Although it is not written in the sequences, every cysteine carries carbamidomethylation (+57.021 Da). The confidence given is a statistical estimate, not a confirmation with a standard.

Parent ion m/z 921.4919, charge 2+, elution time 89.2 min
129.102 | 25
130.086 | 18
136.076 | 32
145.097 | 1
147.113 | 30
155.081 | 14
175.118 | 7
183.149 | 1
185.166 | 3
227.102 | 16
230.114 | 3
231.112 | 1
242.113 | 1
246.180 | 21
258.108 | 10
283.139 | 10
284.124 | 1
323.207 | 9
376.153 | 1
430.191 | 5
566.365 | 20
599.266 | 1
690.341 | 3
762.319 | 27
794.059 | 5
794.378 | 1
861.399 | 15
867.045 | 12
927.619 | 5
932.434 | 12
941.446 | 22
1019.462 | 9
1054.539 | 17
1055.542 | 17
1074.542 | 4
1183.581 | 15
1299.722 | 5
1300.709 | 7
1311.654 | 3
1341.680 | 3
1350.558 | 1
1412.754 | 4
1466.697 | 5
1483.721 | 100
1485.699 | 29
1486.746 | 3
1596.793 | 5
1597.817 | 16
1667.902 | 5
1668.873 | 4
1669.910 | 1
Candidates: {"ATQEIFLRDFFDIVK": "99%"}
Bond coverage: 8 of 14 | Observed mass: 1840.969 Da
Peak identities: y1-H2O = 129.102, y1-NH3 = 130.086, a2 = 145.097, y1 = 147.113, b2-H2O = 155.081, y2 = 246.180, b3-H2O = 283.139, b3-NH3 = 284.124, b4 = 430.191, b6 = 690.341, b9 = 1074.542, y10 = 1299.722, b12-NH3 = 1466.697, b12 = 1483.721, b13 = 1596.793, y13 = 1669.910

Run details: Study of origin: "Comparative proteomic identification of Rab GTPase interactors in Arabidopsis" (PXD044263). The sample comes from Arabidopsis thaliana. Liquid-grown seedling roots treated with NAA; DTSSP crosslinking, microsome solubilisation in CHAPS, anti-GFP magnetic bead co-IP; short SDS-PAGE, in-gel trypsin digestion; C18 nanoLC 60 min gradient, Q Exactive HF, top-12 HCD. Experimental condition: strain: Col-0; material: roots; treatment: naphthyl acetic acid; dose: 5 µM; time: 3 days after treatment (17 days growth); medium: 0.3x Murashige and Skoog, 1% sucrose, liquid; extract: anti-GFP co-immunoprecipitation of crosslinked microsomes. Protease used: trypsin.